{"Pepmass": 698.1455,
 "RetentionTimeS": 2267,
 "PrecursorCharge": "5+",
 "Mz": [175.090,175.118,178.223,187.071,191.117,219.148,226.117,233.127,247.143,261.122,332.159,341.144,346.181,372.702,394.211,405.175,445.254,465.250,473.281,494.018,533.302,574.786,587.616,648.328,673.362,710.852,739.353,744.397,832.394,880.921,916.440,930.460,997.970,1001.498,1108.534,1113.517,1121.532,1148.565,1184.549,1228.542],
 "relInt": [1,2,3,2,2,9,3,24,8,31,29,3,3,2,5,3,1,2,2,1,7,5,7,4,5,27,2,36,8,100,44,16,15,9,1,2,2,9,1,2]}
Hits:
1. AMETAGLDPKDIDHVNAHATATPIGDTAEANALR (0.60)
2. anything else (0.40)
Measured neutral mass: 3485.691 Da
Peak labels: 175.09 [a2], 175.12 [y1], 372.70 [y7^2], 473.28 [y4], 673.36 [y6], 744.40 [y7], 880.92 [b17-18^2], 1121.53 [b22-18^2]
Another precursor seems to contribute: FVFAGEPTTVGNR/2 at m/z 697.86, with 247.14 [b2], 346.18 [y3], 394.21 [b3], 465.25 [b4], 930.46 [y9], 1001.50 [y10], 1148.57 [y11]

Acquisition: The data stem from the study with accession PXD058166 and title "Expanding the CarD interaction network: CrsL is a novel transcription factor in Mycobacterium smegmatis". Sample organism: Mycolicibacterium smegmatis. Experimental condition: material: cells; genotype: wild type (untagged); time: stationary phase (24 h); medium: Middlebrook 7H9 with 0.2% glycerol and 0.05% Tween 80; extract: anti-FLAG immunoprecipitation eluate. Digestion protease: trypsin. The peptide ions were fragmented by HCD; the mass spectrometer was Orbitrap Fusion Lumos.